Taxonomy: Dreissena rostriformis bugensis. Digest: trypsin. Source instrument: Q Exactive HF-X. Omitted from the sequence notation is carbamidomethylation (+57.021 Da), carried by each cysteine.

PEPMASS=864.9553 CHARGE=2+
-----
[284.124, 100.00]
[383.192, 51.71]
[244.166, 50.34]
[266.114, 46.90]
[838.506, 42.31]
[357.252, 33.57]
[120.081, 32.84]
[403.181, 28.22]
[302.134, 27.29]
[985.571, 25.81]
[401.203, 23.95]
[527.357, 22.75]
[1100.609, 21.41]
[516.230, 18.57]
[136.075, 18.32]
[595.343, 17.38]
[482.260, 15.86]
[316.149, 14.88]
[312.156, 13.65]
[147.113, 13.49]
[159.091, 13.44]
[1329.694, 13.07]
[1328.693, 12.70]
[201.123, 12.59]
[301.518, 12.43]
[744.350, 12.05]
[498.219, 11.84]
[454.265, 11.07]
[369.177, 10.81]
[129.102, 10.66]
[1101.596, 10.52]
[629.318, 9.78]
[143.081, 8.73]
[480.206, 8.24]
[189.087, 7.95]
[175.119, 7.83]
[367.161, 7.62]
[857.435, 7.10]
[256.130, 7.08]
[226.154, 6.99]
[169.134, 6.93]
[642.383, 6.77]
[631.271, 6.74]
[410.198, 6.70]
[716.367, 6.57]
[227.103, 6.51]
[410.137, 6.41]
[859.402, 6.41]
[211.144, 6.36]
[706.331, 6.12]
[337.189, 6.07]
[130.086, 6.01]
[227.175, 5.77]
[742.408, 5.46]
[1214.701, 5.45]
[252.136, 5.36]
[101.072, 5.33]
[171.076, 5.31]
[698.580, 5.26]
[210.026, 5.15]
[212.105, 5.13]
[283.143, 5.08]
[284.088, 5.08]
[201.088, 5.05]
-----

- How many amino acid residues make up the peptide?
  Number of residues: 16.

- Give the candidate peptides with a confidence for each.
  (+42.01)-ASTVDIDFPVDGILPK
Estimated confidence: near certain, 99%

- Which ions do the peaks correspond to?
  147.113 (y1), 244.166 (y2), 357.252 (y3), 527.357 (y5), 642.383 (y6), 838.506 (y8), 985.571 (y9), 1100.609 (y10), 1328.693 (y12), 201.088 (b2), 302.134 (b3), 401.203 (b4), 516.230 (b5), 629.318 (b6), 744.350 (b7), 129.102 (y1-18), 130.086 (y1-17), 226.154 (y2-18), 284.124 (b3-18), 383.192 (b4-18), 498.219 (b5-18), 171.076 (int ST-18), 189.087 (int ST), 201.123 (int TV), 211.144 (int LP), 227.175 (int IL), 312.156 (int PVD), 316.149 (int TVD), 369.177 (int PVDG), 403.181 (int STVD), 482.260 (int PVDGI), 595.343 (int PVDGIL), 120.081 (F immonium), 1329.694 (y12+i)

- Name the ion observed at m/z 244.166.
  Assignment for m/z 244.166: y2, i.e. the last 2 residues (PK), charge 1+.